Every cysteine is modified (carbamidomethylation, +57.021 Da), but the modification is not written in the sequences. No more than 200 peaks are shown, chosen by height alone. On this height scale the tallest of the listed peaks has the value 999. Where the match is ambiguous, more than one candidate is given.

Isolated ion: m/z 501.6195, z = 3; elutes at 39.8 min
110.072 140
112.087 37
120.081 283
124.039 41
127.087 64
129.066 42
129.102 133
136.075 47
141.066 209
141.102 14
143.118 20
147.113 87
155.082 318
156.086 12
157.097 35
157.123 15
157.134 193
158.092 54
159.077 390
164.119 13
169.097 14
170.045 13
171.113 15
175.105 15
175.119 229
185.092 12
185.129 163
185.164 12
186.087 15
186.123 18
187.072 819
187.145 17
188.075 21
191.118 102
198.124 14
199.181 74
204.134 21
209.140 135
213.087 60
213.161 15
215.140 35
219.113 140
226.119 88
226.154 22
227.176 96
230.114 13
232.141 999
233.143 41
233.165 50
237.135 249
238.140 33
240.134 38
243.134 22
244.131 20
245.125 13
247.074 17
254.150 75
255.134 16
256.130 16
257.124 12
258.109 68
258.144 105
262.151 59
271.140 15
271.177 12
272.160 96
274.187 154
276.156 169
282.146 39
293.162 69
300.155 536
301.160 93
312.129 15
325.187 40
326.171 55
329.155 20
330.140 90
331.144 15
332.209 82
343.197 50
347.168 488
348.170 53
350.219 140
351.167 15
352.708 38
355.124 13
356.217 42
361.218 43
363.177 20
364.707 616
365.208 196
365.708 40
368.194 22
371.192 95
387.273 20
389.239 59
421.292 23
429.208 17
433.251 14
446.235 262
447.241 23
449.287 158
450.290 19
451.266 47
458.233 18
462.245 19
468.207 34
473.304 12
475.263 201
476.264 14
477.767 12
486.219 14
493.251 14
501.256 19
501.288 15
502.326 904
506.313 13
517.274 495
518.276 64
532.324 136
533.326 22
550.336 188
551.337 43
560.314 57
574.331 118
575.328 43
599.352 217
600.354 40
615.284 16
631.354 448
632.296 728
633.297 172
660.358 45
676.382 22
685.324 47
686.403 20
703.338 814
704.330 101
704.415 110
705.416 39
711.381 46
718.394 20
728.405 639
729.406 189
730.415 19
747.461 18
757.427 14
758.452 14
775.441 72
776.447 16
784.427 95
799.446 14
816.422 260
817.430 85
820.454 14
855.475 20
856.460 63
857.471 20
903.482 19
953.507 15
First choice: HVIVTPGAPGVNVSR
Conf.: firm
Mods: none
Formula: C66H111N21O19
Theoretical neutral mass: 1501.8365 Da
Mass error: +0.1 ppm
Explained intensity: 29%
Backbone bonds with an ion: 13 of 14
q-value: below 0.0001
Stretches of unproven order: H1-V2
Marked peaks:
| m/z | ion |
|---|---|
| 110.072 | imm H |
| 112.087 | imm R-NH3 |
| 158.092 | y1-NH3 |
| 175.119 | y1 |
| 209.140 | a2 |
| 226.119 | PGA internal |
| 237.135 | b2 |
| 238.140 | b2 isotope |
| 245.125 | y2-NH3 |
| 254.150 | PGV internal |
| 256.130 | TPG internal |
| 262.151 | y2 |
| 271.140 | GVN internal |
| 325.187 | APGV internal |
| 332.209 | b3-H2O |
| 350.219 | b3 |
| 352.708 | b7 2+ |
| 361.218 | y3 |
| 364.707 | y7 2+ |
| 365.208 | y7 2+ isotope |
| 365.708 | y7 2+ 2nd isotope |
| 368.194 | PGVN internal |
| 421.292 | a4 |
| 449.287 | b4 |
| 450.290 | b4 isotope |
| 458.233 | y4-NH3 |
| 475.263 | y4 |
| 476.264 | y4 isotope |
| 532.324 | b5-H2O |
| 533.326 | b5-H2O isotope |
| 550.336 | b5 |
| 551.337 | b5 isotope |
| 574.331 | y5 |
| 631.354 | y6 |
| 686.403 | b7-H2O |
| 704.415 | b7 |
| 705.416 | b7 isotope |
| 711.381 | y7-NH3 |
| 728.405 | y7 |
| 729.406 | y7 isotope |
| 730.415 | y7 2nd isotope |
| 775.441 | b8 |
| 776.447 | b8 isotope |
| 799.446 | y8 |
| 856.460 | y9 |
| 857.471 | y9 isotope |
Probably co-isolated: VGSVDELVGK (2+, m/z 501.78): y1 147.113, b2 157.097, y2 204.134, b3 244.131, b4 343.197, y6 660.358, y9 903.482

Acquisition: organism=Paracoccus denitrificans PD1222. enzyme=trypsin. The instrument in this experiment was Q Exactive.